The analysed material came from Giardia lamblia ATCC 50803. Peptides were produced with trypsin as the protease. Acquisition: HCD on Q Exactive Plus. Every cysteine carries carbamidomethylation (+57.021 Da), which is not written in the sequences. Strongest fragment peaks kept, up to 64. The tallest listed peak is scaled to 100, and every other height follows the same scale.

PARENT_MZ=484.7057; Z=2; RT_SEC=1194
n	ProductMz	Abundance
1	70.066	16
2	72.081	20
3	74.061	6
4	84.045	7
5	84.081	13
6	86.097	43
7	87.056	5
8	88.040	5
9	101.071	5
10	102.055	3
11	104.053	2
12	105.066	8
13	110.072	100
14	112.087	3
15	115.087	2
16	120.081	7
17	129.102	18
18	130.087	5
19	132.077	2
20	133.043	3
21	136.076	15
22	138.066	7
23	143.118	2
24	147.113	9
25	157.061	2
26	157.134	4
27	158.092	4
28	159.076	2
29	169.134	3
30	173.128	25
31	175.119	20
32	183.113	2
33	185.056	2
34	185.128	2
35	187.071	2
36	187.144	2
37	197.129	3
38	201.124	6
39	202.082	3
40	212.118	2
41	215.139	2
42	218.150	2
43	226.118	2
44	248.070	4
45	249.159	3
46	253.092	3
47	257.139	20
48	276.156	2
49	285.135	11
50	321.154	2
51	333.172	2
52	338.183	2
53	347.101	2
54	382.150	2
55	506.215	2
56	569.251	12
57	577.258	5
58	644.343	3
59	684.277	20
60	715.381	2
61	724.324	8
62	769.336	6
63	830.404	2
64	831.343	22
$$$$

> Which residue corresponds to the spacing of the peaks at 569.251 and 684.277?
The spacing of 115.026 matches aspartate (D), whose residue mass is 115.027.

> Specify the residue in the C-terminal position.
R (arginine).

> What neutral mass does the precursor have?
The expression (m/z − 1.00728) × 2 evaluates to 967.397 Da.

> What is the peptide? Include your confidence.
HFDCAYR
Assignment confidence: confident

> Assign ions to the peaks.
mz,ion
175.119,y1
338.183,y2
569.251,y4
684.277,y5
831.343,y6
285.135,b2
158.092,y1-NH3
321.154,y2-NH3
382.150,b3-H2O
257.139,a2
347.101,int(DCA)
88.040,immonium D
110.072,immonium H
112.087,immonium R-NH3
120.081,immonium F
133.043,immonium C(cam)
136.076,immonium Y

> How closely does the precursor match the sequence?
Theoretical m/z = 484.7058, thus error = -0.2 ppm.

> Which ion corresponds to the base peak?
The ion observed at m/z 110.072 is immonium H. It represents the immonium ion of histidine.

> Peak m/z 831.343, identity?
The ion at m/z 831.343 is y6, corresponding to the last 6 residues (FDCAYR), charge 1+.

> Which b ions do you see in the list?
b2.